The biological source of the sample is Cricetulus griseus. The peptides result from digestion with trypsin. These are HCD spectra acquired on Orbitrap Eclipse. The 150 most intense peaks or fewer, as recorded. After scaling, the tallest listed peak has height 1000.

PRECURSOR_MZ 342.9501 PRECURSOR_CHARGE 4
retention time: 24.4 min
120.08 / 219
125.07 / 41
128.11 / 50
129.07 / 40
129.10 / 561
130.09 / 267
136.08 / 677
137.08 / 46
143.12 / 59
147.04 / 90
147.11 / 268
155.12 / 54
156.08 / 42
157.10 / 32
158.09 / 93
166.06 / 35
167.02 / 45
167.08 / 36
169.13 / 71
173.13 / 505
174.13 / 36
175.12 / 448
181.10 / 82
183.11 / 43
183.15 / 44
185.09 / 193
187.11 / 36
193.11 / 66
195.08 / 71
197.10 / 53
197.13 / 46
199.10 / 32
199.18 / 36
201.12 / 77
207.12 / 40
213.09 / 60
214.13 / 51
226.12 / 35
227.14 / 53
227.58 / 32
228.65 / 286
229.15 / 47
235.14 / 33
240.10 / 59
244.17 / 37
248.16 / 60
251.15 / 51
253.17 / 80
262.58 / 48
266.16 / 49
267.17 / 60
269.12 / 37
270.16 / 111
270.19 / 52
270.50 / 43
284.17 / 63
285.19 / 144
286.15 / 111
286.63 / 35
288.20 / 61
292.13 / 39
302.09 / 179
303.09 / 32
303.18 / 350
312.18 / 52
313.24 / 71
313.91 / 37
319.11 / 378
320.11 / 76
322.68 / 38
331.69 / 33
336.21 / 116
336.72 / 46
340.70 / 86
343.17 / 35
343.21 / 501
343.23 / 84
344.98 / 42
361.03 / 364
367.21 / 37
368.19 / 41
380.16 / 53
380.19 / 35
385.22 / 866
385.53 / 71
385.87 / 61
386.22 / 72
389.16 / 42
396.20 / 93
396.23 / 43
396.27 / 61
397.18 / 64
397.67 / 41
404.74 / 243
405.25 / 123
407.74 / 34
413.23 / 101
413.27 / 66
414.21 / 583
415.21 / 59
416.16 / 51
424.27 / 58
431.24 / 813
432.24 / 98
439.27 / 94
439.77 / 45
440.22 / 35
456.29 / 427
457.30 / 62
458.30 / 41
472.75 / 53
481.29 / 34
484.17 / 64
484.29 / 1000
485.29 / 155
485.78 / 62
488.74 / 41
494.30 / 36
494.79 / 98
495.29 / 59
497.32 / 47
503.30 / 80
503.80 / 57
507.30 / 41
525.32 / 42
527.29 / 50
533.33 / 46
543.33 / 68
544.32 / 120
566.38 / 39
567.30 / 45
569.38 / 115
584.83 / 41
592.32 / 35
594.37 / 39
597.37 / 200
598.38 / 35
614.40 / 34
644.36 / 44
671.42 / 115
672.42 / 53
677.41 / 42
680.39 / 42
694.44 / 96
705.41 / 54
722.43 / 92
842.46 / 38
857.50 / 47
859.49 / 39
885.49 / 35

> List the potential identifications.
TVYQVRPQLHK
Confidence in the match: 0.99
Runners-up: none

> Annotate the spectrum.
- 129.10: y1-H2O
- 130.09: y1-NH3
- 136.08: immonium Y
- 137.08: immonium Y isotope
- 147.11: y1
- 173.13: a2
- 174.13: a2 isotope
- 183.11: b2-H2O
- 201.12: b2
- 266.16: y2-H2O
- 284.17: y2
- 303.18: y5-NH3^2
- 439.27: y7^2
- 439.77: y7^2 isotope
- 494.79: y8-NH3^2
- 495.29: y8-NH3^2 isotope
- 503.30: y8^2
- 503.80: y8^2 isotope
- 507.30: y4-H2O
- 525.32: y4
- 584.83: y9^2

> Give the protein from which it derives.
E3 ubiquitin/ISG15 ligase TRIM25 (I79_003959, G3H1D2), residues 602 to 612; it is shared, with other genes numbering 1.

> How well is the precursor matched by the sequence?
That is an error of +2.9 ppm, since the calculated m/z is 342.9491.